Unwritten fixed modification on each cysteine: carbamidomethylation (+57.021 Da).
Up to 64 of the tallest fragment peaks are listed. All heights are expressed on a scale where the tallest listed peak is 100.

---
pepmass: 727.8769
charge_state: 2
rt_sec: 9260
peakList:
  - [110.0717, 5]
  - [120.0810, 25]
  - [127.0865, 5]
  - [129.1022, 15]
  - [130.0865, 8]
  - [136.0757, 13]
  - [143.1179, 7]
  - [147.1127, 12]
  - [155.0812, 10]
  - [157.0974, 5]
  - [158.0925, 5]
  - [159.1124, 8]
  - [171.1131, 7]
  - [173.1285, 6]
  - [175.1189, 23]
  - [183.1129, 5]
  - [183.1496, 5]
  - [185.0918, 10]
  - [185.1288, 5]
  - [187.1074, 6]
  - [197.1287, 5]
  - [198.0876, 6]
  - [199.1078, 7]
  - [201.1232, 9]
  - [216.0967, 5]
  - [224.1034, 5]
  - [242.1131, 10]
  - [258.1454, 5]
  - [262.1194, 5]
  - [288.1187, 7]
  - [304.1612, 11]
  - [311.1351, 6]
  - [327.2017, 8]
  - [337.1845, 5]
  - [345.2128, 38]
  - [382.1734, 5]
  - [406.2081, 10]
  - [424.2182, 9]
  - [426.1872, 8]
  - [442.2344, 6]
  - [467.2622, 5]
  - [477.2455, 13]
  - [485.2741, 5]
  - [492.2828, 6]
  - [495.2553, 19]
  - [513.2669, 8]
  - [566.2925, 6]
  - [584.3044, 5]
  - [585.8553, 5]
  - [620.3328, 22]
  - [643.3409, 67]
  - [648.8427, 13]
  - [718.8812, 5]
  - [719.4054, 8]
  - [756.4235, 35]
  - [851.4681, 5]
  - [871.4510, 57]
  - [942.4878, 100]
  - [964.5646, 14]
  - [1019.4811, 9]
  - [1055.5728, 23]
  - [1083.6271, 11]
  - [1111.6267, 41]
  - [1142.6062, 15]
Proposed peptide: ASGPSLADLPIEER
Assignment confidence: very high, 99%
Other candidates: none in contention
PTMs: none | Monoisotopic mass: 1453.7413 Da | Mass error: -1.4 ppm | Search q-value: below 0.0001 | Measured neutral mass: 1453.739 Da
Peaks accounted for:
* 175.12 = y1+ +R
* 304.16 = y2+ +E
* 643.34 = y5+ +PIE
* 756.42 = y6+ +L
* 871.45 = y7+ +D
* 942.49 = y8+ +A
* 1055.57 = y9+ +L
* 1142.61 = y10+ +S
* 620.33 = y11++ +P
* 648.84 = y12++ +G
* 216.10 = b3+ +ASG
* 513.27 = b6+ +PSL
* 584.30 = b7+ +A
* 158.09 = y1-NH3+
* 198.09 = b3-H2O+
* 382.17 = b5-H2O+
* 495.26 = b6-H2O+
* 566.29 = b7-H2O+
* 485.27 = a6+
* 127.09 = internal GP-CO
* 155.08 = internal GP
* 157.10 = internal PS-CO
* 173.13 = internal SL-CO
* 183.11 = internal SL-H2O
* 185.09 = internal PS
* 185.13 = internal LA
* 201.12 = internal SL
* 224.10 = internal SGP-H2O
* 242.11 = internal SGP
Another precursor seems to contribute: GIDRPAIGALFPTK (2+), giving y1+ 147.11, b2+ 171.11, y3+ 345.21, y4+ 492.28, b9+ 851.47, b11+ 1111.63

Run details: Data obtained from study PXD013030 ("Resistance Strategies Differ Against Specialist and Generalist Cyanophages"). Sample conditions: organism: Synechococcus; treatment: uninfected. Proteolysis was carried out with trypsin. Data were collected with HCD fragmentation on Q Exactive.